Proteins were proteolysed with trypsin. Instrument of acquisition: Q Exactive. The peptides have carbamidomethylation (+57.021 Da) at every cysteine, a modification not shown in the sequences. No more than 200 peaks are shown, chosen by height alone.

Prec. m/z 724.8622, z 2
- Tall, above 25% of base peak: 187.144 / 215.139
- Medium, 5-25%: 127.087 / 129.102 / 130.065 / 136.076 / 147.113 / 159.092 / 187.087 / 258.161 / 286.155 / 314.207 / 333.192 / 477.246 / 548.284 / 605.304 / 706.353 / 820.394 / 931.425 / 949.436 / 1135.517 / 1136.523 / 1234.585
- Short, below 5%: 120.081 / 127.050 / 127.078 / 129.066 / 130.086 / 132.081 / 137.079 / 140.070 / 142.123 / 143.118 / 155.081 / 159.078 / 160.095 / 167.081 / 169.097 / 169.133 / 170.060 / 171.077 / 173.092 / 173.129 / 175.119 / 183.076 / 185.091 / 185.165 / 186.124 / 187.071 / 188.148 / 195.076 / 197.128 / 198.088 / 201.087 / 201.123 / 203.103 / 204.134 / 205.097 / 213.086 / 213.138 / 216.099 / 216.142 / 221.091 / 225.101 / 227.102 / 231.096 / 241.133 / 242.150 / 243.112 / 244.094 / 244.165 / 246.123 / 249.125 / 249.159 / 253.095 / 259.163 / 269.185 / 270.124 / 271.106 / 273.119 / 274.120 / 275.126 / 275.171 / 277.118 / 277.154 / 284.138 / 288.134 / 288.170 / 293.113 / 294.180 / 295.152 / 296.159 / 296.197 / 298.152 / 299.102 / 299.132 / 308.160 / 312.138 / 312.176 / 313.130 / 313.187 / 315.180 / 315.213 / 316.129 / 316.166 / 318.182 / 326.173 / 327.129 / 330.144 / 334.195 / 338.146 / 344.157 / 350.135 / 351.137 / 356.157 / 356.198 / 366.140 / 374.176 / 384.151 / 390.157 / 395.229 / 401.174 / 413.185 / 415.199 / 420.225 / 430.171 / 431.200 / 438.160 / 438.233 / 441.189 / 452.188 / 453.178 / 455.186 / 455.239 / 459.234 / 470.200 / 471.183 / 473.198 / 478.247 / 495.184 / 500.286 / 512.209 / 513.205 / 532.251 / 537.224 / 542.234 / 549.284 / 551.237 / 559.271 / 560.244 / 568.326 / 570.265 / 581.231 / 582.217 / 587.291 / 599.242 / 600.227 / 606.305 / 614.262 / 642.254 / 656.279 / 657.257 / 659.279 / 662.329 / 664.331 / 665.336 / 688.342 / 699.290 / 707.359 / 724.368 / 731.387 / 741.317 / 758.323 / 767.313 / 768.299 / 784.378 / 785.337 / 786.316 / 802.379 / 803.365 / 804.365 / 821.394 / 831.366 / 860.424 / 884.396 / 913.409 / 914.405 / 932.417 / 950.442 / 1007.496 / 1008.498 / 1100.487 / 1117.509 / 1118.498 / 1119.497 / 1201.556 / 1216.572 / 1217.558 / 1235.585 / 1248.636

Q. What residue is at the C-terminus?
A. Lysine [K].

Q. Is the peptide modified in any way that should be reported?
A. No.

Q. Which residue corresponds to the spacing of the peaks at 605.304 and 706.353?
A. The match is threonine (T): gap 101.049, residue mass 101.048.

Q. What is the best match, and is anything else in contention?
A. TIVWENTGAGSWK, confident, 99%

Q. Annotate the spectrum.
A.
129.066  internal GA
129.102  y1-H2O
130.086  y1-NH3
147.113  y1
159.078  internal TG
159.092  imm(W)
160.095  imm(W)+i
187.144  a2
188.148  a2+i
197.128  b2-H2O
198.088  internal NT-H2O
215.139  b2
216.099  internal NT
216.142  b2+i
244.094  internal EN
246.123  internal SW-CO
258.161  internal VW-CO
259.163  internal VW-CO+i
273.119  internal NTG
274.120  internal SW
286.155  internal VW
288.134  internal WE-CO
296.197  b3-H2O
314.207  b3
315.180  y2-H2O
315.213  b3+i
316.129  internal WE
316.166  y2-NH3
333.192  y2
334.195  y2+i
344.157  internal NTGA
415.199  internal VWE
420.225  y3
430.171  internal WEN
459.234  y4-H2O
477.246  y4
478.247  y4+i
500.286  b4
548.284  y5
549.284  y5+i
587.291  y6-H2O
605.304  y6
606.305  y6+i
665.336  y12-H2O^2
688.342  y7-H2O
706.353  y7
707.359  y7+i
802.379  y8-H2O
803.365  y8-NH3
804.365  y8-NH3+i
820.394  y8
821.394  y8+i
931.425  y9-H2O
949.436  y9
950.442  y9+i
1117.509  y10-H2O
1118.498  y10-NH3
1119.497  y10-NH3+i
1135.517  y10
1136.523  y10+i
1216.572  y11-H2O
1217.558  y11-NH3
1234.585  y11
1235.585  y11+i

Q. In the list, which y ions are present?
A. y1, y2, y3, y4, y5, y6, y7, y8, y9, y10 and y11.

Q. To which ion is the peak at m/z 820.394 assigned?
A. At m/z 820.394 the ion is y8, which denotes the last 8 residues (NTGAGSWK), charge 1+.